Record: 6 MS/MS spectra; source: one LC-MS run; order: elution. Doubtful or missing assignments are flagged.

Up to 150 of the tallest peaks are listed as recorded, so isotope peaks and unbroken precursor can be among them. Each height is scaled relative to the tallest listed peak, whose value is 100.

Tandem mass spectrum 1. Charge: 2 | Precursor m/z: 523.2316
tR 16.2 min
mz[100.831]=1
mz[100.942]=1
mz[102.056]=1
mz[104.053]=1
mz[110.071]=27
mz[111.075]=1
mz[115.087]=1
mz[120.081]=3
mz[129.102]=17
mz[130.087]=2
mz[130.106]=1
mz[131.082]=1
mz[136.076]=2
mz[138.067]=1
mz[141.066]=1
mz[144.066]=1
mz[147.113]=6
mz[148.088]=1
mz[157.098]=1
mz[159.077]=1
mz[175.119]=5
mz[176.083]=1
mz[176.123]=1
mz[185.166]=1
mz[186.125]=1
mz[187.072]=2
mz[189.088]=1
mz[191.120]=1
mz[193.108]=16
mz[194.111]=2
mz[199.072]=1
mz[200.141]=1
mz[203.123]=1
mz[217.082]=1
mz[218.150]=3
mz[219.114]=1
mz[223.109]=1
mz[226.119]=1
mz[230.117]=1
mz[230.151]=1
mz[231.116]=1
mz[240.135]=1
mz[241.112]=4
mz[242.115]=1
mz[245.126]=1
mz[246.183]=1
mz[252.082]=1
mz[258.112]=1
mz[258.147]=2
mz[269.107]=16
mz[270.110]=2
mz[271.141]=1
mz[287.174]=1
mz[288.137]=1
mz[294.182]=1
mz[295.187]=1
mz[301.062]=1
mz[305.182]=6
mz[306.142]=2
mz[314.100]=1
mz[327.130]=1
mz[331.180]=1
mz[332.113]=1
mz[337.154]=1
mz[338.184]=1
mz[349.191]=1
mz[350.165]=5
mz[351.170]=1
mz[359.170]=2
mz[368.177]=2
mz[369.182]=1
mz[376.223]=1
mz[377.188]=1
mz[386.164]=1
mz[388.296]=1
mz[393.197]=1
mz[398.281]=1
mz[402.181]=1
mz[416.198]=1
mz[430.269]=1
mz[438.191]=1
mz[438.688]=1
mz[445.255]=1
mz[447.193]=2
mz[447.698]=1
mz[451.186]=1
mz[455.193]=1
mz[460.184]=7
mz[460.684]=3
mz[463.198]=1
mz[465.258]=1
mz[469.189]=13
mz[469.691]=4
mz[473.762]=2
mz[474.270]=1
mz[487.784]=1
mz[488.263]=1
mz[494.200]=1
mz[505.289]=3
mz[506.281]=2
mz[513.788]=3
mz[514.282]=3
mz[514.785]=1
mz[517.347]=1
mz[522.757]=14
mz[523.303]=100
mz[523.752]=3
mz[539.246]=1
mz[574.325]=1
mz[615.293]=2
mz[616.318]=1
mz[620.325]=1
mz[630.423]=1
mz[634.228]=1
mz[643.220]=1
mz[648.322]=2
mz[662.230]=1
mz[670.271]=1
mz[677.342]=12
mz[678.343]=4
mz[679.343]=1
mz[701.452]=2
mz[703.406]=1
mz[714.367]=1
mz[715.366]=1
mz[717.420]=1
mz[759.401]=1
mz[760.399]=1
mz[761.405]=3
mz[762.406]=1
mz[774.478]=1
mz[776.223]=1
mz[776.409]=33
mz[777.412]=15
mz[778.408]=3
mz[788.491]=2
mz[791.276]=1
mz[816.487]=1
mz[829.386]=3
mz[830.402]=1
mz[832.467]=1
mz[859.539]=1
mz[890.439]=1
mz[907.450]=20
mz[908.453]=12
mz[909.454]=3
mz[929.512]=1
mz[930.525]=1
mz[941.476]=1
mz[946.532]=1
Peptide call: DTDVNYYR 0.90
Assigned peaks: 136.076 -> imm(Y), 175.119 -> y_1+, 176.123 -> y_1+ isotope, 189.088 -> a_2+, 199.072 -> b_2-H2O+, 217.082 -> b_2+, 314.100 -> b_3-H2O+, 332.113 -> b_3+, 338.184 -> y_2+, 615.293 -> y_4+, 714.367 -> y_5+, 715.366 -> y_5+ isotope, 829.386 -> y_6+
Apparently also in the isolation window: HMVGNMLSR, 2+, precursor 522.76. Ions: 269.107 -> b_2+, 368.177 -> b_3+, 506.281 -> y_4+, 620.325 -> y_5+, 677.342 -> y_6+, 776.409 -> y_7+, 907.450 -> y_8+

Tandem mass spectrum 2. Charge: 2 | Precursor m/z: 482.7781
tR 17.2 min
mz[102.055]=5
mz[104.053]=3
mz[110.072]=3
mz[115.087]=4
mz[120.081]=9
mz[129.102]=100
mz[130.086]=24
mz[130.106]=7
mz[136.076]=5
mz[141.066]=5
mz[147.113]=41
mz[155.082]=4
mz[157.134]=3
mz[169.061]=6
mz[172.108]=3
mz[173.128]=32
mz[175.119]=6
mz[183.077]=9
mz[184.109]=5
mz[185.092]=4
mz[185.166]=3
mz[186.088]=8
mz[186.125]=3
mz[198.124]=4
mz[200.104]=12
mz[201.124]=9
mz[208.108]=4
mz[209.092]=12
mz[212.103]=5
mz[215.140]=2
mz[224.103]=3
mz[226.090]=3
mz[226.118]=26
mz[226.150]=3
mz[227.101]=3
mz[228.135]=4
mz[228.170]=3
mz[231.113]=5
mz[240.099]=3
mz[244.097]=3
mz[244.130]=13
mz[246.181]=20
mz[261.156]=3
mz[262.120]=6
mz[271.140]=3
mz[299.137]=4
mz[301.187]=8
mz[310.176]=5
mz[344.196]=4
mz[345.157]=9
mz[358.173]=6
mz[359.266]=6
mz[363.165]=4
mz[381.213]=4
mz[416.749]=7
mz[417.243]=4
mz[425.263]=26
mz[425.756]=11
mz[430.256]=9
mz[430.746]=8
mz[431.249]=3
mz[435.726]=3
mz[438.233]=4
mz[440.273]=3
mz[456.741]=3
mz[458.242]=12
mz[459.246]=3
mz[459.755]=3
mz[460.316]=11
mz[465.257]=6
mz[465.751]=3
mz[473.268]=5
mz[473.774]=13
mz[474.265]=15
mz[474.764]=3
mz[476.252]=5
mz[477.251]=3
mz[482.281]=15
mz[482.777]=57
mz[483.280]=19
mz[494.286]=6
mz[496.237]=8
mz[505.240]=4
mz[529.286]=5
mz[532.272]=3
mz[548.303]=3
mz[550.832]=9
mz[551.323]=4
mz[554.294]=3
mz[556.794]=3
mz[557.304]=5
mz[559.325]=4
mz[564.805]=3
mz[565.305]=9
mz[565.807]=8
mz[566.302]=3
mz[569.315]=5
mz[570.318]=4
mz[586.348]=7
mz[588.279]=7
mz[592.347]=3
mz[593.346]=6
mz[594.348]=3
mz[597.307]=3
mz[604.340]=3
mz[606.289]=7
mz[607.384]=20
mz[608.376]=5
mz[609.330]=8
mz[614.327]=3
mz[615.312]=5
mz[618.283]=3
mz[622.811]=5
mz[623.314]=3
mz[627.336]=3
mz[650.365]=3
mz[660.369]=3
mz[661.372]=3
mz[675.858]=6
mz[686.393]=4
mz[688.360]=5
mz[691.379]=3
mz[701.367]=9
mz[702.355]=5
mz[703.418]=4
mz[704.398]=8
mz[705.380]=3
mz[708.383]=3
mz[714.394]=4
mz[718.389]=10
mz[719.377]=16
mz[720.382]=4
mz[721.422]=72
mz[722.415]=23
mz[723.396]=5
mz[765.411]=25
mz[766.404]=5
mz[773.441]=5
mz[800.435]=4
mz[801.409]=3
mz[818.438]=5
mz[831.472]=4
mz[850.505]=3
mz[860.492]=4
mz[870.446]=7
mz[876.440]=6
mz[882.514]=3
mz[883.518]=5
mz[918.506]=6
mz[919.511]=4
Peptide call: DKNFTIVK 0.99
Assigned peaks: 120.081 -> imm(F), 129.102 -> y_1-H2O+, 130.086 -> y_1-NH3+, 130.106 -> y_1-H2O+ isotope, 147.113 -> y_1+, 226.118 -> b_2-H2O+, 227.101 -> b_2-NH3+, 228.170 -> y_2-H2O+, 244.130 -> b_2+, 246.181 -> y_2+, 345.157 -> internal NFT-H2O, 358.173 -> b_3+, 359.266 -> y_3+, 363.165 -> internal NFT, 416.749 -> y_7-NH3++, 425.263 -> y_7++, 460.316 -> y_4+, 473.774 -> parent-H2O++, 474.265 -> parent-NH3++, 474.764 -> parent-NH3++ isotope, 476.252 -> internal NFTI, 477.251 -> internal NFTI isotope, 482.777 -> parent++, 483.280 -> parent++ isotope, 505.240 -> b_4+, 588.279 -> b_5-H2O+, 606.289 -> b_5+, 607.384 -> y_5+, 691.379 -> a_6+, 701.367 -> b_6-H2O+, 703.418 -> y_6-H2O+, 704.398 -> y_6-NH3+, 719.377 -> b_6+, 720.382 -> b_6+ isotope, 721.422 -> y_6+, 800.435 -> b_7-H2O+, 801.409 -> b_7-NH3+, 818.438 -> b_7+

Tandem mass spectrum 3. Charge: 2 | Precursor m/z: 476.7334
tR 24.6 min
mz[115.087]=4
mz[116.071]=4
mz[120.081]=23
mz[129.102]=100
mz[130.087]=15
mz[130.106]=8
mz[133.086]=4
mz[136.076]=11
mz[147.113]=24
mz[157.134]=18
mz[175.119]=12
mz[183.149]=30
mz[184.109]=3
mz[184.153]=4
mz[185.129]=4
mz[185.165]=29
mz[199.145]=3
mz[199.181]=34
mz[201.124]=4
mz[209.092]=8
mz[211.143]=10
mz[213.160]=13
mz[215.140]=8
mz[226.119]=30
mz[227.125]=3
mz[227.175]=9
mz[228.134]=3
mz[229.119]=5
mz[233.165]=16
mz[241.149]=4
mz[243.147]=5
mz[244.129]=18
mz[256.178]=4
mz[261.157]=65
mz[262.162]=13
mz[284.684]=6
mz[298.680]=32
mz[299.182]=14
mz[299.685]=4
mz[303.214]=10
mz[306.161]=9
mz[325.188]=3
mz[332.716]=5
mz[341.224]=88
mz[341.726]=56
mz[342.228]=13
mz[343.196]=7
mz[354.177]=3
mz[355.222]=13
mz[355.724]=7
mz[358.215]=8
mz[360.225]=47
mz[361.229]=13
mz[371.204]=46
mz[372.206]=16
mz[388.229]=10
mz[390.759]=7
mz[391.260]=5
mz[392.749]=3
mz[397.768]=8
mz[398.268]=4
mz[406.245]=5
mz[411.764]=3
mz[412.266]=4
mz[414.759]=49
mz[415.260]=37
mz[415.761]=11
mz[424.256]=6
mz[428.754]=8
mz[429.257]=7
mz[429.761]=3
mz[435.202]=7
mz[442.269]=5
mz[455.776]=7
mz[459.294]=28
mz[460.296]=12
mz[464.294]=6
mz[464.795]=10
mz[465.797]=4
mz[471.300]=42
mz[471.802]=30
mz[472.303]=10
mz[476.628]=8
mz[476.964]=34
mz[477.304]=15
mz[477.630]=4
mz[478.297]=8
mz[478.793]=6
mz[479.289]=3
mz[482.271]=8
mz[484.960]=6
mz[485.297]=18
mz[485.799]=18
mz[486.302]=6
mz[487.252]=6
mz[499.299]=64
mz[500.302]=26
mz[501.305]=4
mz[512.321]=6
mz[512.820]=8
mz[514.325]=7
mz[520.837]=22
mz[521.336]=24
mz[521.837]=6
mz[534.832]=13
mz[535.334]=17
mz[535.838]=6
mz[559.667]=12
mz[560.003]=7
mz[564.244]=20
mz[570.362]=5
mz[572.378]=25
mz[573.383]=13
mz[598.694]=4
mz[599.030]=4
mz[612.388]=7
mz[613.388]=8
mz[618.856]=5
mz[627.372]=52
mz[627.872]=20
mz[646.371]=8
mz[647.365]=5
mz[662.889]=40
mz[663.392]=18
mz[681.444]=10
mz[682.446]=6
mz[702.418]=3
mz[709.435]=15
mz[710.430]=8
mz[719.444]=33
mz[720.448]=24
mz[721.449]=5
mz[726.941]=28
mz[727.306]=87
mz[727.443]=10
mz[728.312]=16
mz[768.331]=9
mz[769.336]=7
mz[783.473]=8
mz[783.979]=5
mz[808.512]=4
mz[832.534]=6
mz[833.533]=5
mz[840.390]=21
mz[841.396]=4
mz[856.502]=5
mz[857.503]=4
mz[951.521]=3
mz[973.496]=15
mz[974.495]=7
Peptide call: ALNDFMNK 0.80
Assigned peaks: 120.081 -> imm(F), 129.102 -> y_1-H2O+, 130.087 -> y_1-NH3+, 130.106 -> y_1-H2O+ isotope, 147.113 -> y_1+, 157.134 -> a_2+, 185.129 -> b_2+, 243.147 -> y_2-H2O+, 244.129 -> y_2-NH3+, 261.157 -> y_2+, 262.162 -> y_2+ isotope, 768.331 -> y_6+, 769.336 -> y_6+ isotope
Apparently also in the isolation window: RVDKPIFLVVNK, 3+, precursor 476.63. Ions: 256.178 -> b_2+, 360.225 -> y_3+, 371.204 -> b_3+, 459.294 -> y_4+, 499.299 -> b_4+, 572.378 -> y_5+, 709.435 -> b_6+, 719.444 -> y_6+, 832.534 -> y_7+, 856.502 -> b_7+

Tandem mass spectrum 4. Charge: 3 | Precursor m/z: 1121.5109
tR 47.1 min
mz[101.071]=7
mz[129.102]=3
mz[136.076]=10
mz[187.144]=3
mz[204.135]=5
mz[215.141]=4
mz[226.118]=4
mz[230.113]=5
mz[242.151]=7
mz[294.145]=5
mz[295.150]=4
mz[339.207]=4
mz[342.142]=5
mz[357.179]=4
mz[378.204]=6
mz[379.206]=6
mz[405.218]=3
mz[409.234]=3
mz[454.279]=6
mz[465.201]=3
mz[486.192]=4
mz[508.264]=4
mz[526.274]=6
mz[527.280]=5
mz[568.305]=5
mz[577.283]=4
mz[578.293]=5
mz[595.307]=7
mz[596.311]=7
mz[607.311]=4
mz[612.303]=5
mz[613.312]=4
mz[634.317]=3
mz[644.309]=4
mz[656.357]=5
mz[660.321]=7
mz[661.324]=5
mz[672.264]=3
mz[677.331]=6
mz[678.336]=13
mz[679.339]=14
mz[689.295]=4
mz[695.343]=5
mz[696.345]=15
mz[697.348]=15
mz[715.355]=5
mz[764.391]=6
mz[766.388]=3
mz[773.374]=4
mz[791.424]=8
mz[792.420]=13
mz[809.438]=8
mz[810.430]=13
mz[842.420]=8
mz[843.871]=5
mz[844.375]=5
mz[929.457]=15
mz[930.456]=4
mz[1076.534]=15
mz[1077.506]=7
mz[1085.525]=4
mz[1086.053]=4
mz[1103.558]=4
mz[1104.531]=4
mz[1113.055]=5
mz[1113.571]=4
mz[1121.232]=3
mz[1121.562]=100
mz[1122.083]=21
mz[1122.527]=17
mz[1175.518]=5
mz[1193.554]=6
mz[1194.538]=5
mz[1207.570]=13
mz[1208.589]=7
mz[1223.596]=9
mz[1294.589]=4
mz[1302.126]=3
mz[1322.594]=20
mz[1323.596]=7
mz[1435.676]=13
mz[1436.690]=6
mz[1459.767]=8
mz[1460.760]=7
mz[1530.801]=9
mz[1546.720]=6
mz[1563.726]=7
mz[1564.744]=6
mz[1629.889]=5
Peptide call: GSGGTGSQEDFGITTQYIQLDMFSADMAHLGK 0.90
Assigned peaks: 101.071 -> imm(Q), 129.102 -> y_1-H2O+, 136.076 -> imm(Y), 204.135 -> y_2+, 342.142 -> b_5-H2O+, 357.179 -> internal QLD, 405.218 -> internal QYI, 454.279 -> y_4+, 486.192 -> b_7-H2O+, 656.357 -> y_6+, 773.374 -> y_14-H2O++, 842.420 -> y_8+, 929.457 -> y_9+, 930.456 -> y_9+ isotope, 1076.534 -> y_10+, 1085.525 -> y_19++, 1207.570 -> y_11+, 1322.594 -> y_12+, 1323.596 -> y_12+ isotope, 1435.676 -> y_13+, 1436.690 -> y_13+ isotope, 1546.720 -> y_14-NH3+, 1563.726 -> y_14+

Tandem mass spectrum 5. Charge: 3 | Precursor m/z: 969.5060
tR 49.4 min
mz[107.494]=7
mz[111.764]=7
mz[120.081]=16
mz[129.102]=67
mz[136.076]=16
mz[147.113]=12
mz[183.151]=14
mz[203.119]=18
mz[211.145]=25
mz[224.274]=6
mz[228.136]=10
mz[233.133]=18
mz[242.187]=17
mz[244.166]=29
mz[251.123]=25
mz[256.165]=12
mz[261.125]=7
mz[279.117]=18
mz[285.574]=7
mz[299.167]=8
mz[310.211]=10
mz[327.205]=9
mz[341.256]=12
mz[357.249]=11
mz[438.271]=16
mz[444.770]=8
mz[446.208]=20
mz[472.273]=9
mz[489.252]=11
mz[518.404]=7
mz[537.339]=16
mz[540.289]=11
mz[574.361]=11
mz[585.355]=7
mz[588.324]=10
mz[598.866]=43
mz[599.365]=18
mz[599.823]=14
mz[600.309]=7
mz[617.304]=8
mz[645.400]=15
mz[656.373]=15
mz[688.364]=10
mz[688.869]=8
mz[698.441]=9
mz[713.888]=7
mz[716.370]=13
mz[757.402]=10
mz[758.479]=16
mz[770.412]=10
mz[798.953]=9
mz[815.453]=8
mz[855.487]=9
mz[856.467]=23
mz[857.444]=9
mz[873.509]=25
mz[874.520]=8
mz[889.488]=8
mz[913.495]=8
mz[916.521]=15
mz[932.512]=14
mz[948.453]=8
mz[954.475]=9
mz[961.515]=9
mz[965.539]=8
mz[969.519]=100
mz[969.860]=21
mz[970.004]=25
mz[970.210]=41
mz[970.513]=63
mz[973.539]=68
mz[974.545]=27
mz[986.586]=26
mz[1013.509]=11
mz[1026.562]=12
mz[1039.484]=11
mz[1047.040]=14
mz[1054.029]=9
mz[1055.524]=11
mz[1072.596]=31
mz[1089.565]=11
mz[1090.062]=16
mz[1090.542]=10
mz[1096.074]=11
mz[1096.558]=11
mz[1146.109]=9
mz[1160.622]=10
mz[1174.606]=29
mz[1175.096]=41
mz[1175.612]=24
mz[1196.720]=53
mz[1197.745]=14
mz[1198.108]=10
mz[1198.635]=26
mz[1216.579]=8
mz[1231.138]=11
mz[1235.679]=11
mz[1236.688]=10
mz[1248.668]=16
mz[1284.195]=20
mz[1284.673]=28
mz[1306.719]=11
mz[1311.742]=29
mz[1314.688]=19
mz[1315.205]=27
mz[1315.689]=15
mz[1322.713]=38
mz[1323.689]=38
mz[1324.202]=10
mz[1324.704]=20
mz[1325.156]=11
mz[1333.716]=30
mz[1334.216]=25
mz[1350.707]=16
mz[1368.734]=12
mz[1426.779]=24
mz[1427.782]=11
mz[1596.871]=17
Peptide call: FMPLVQVGKNENGGISYVGSMLLDLPK 0.90
Assigned peaks: 120.081 -> imm(F), 129.102 -> y_1-H2O+, 136.076 -> imm(Y), 147.113 -> y_1+, 228.136 -> internal GGI, 244.166 -> y_2+, 251.123 -> a_2+, 279.117 -> b_2+, 310.211 -> internal PLV, 327.205 -> internal VQV, 357.249 -> y_3+, 438.271 -> internal PLVQ, 472.273 -> y_4+, 489.252 -> b_4+, 537.339 -> internal PLVQV, 585.355 -> y_5+, 588.324 -> b_5+, 698.441 -> y_6+, 716.370 -> b_6+, 815.453 -> b_7+, 916.521 -> y_8+, 973.539 -> y_9+, 974.545 -> y_9+ isotope, 1072.596 -> y_10+, 1096.074 -> y_21++, 1235.679 -> y_11+, 1236.688 -> y_11+ isotope, 1314.688 -> y_25++, 1322.713 -> y_12+, 1323.689 -> b_25-NH3++

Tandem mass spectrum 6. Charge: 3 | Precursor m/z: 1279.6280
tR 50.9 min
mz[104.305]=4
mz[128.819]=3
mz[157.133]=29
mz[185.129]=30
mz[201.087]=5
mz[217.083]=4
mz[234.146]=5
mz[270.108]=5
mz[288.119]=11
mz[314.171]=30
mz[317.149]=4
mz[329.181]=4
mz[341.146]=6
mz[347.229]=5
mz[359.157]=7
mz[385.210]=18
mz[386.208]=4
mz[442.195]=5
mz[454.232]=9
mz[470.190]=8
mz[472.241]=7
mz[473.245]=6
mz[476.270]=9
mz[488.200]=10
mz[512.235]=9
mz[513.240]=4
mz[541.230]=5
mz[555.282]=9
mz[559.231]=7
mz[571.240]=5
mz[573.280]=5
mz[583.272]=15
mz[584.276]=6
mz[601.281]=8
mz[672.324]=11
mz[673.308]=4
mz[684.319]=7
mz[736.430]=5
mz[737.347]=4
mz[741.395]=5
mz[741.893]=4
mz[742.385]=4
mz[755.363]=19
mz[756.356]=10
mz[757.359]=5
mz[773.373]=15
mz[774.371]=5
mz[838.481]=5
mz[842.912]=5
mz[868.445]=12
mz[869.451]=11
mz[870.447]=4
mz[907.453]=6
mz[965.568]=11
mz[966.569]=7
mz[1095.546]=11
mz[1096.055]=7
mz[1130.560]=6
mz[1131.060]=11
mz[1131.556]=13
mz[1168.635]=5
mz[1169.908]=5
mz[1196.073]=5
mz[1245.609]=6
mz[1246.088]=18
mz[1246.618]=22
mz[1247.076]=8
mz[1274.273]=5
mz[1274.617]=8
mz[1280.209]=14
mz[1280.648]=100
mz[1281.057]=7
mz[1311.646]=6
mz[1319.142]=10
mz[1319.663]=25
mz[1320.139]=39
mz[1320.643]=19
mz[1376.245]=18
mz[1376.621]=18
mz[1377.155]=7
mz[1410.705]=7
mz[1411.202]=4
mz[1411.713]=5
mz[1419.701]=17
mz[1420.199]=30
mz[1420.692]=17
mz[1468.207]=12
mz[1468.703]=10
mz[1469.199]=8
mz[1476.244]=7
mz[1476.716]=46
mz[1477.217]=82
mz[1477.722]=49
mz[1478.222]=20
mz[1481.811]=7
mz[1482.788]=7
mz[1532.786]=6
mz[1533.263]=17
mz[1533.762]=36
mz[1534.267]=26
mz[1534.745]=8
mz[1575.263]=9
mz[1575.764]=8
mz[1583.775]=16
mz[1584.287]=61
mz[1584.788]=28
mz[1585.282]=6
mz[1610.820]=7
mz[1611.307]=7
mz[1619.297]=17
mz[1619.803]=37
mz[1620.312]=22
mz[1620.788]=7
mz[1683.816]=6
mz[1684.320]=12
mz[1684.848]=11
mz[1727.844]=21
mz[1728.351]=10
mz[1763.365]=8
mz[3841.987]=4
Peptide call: AIEASEATINSLFTEATQFESDAKDSDKTFLELSK 0.99
Assigned peaks: 157.133 -> a_2+, 185.129 -> b_2+, 234.146 -> y_2+, 270.108 -> internal EAS-H2O, 288.119 -> internal EAS, 314.171 -> b_3+, 329.181 -> internal TIN, 347.229 -> y_3+, 359.157 -> internal ASEA, 385.210 -> b_4+, 454.232 -> b_5-H2O+, 472.241 -> b_5+, 476.270 -> y_4+, 583.272 -> b_6-H2O+, 584.276 -> b_6-H2O+ isotope, 601.281 -> b_6+, 672.324 -> b_7+, 736.430 -> y_6+, 741.395 -> y_13++, 741.893 -> y_13++ isotope, 755.363 -> b_8-H2O+, 773.373 -> b_8+, 774.371 -> b_8+ isotope, 868.445 -> b_9-H2O+, 869.451 -> b_9-H2O+ isotope, 965.568 -> y_8+, 966.569 -> y_8+ isotope, 1130.560 -> y_20++, 1131.060 -> y_20++ isotope, 1131.556 -> y_20++ 2nd isotope, 1245.609 -> y_22++, 1319.142 -> y_23++, 1410.705 -> y_25-NH3++, 1411.202 -> y_25-NH3++ isotope, 1411.713 -> y_25-NH3++ 2nd isotope, 1476.244 -> y_26++, 1481.811 -> y_13+, 1532.786 -> y_27++, 1683.816 -> y_15+

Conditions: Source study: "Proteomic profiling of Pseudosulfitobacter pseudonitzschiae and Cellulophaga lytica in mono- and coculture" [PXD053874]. Organisms in this study: Cellulophaga lytica and Pseudosulfitobacter pseudonitzschiae. Conditions of this sample: material: cells from agar colonies; medium: RMAR agar (1.2% agar). The sample was digested using trypsin. The measurements used Orbitrap Exploris 480 as the mass spectrometer and HCD for fragmentation.